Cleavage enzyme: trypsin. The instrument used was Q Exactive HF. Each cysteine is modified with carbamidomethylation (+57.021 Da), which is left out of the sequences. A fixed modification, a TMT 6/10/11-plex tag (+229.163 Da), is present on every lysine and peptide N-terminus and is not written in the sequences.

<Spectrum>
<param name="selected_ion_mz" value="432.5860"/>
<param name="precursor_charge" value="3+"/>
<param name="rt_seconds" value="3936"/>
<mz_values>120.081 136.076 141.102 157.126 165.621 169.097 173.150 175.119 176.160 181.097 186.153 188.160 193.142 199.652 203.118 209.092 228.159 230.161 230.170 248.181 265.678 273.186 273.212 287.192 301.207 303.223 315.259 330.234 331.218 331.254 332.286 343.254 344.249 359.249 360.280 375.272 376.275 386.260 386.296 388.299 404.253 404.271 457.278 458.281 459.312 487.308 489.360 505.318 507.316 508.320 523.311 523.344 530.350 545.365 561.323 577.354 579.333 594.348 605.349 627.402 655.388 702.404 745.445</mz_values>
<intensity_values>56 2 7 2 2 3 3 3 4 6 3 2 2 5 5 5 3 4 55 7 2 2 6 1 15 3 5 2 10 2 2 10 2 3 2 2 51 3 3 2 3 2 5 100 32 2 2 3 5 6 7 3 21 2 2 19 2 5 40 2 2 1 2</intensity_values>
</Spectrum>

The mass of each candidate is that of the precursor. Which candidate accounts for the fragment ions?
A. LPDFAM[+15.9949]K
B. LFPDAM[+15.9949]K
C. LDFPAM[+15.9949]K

Answer C: LDFPAM[+15.9949]K. Counting the matched b and y ions gives 5 for A, 5 for B and 7 for C.

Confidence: almost certain
Peak labels: 120.081 -> imm(F), 141.102 -> int PA-CO, 169.097 -> int PA, 230.170 -> tag ion, 315.259 -> a1, 343.254 -> b1, 359.249 -> y1-NH3, 376.275 -> y1, 458.281 -> b2, 459.312 -> y2-CH4SO, 523.311 -> y2, 530.350 -> y3-CH4SO, 577.354 -> a3, 594.348 -> y3, 605.349 -> b3, 627.402 -> y4-CH4SO, 702.404 -> b4